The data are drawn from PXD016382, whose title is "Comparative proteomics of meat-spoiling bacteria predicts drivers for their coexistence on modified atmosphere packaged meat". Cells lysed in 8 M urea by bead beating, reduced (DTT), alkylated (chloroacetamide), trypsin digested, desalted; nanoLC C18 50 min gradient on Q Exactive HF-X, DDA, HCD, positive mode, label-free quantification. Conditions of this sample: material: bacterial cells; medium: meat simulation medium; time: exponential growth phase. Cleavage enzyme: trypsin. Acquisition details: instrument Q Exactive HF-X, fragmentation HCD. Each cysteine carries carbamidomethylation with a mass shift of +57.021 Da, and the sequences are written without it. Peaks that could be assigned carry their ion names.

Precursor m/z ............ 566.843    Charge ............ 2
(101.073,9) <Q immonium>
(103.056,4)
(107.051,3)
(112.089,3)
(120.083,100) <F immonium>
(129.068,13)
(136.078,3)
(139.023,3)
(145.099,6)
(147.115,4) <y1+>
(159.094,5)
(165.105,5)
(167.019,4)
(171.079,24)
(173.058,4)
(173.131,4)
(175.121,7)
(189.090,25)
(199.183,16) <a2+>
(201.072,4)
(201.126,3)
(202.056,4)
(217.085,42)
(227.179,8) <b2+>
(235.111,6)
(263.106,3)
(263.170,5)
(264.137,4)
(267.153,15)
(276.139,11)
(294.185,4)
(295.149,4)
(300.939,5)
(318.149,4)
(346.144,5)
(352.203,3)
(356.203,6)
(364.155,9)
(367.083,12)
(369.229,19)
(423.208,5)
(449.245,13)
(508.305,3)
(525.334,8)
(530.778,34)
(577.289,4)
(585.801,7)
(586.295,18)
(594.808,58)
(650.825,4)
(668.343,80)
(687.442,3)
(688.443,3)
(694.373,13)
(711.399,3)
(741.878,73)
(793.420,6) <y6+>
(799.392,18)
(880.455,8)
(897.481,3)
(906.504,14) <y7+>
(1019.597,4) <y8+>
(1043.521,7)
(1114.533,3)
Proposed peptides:
1. ILLEEQFIK (95%)
Mods: none
Elemental formula: C54H89N11O15
Bond coverage: 4 of 8
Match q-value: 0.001
Protein match: Cyclic nucleotide-binding domain-containing protein (CKN69_05580, A0A7Z8G4M3)
Measured neutral mass: 1131.671 Da